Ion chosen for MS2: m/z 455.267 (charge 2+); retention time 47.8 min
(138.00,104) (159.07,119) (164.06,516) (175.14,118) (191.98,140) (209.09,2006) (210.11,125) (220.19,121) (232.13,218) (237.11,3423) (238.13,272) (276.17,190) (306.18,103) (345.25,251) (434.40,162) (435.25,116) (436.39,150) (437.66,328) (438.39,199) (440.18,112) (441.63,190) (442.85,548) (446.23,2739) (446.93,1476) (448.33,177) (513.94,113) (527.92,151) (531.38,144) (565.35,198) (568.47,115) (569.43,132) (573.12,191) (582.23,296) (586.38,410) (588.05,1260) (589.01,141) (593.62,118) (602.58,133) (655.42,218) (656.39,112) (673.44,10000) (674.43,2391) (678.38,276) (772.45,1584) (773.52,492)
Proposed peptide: HVSQLIGR [99%]
Explained intensity: 74% | Bond coverage: 5 of 7 | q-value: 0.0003 | From protein: Cysteine synthase (KIW84_033587, A0A9D4XY01) | Position in protein: 67-74 | Species: Pisum sativum | Neutral mass: 908.519 Da | Residues whose order the peaks leave open: Q4-L5, G7-R8
Explained peaks: 232.13 y(2) +GR, 345.25 y(3) +I, 586.38 y(5) +QL, 673.44 y(6) +S, 772.45 y(7) +V, 237.11 b(2) +HV, 678.38 b(6), 655.42 y(6)-H2O, 209.09 a(2), 446.23 precursor-H2O(2+), 674.43 y(6) M+1, 773.52 y(7) M+1

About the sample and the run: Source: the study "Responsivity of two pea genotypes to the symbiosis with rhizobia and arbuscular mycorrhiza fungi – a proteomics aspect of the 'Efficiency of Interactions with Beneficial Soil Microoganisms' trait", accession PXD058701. Sample organism: Lathyrus oleraceus. The study compares root proteome responses of a highly symbiotically responsive pea genotype (k-8274) and a low-responsive genotype (k-3358) grown in non-sterile soil. Plants were left uninoculated, given mineral nitrogen, inoculated with rhizobia, or co-inoculated with rhizobia and arbuscular mycorrhizal fungi, and roots were harvested after four weeks. This deposit holds only a subset of runs (control and rhizobia plus AMF). Recorded for this sample: strain: k-3358 (low responsive); material: root; treatment: non-inoculated control; time: 4 weeks growth; medium: non-sterile soil. Digested with trypsin. Setup: LTQ Orbitrap, CID. MS2 resolution: low (0.5 m/z tolerance).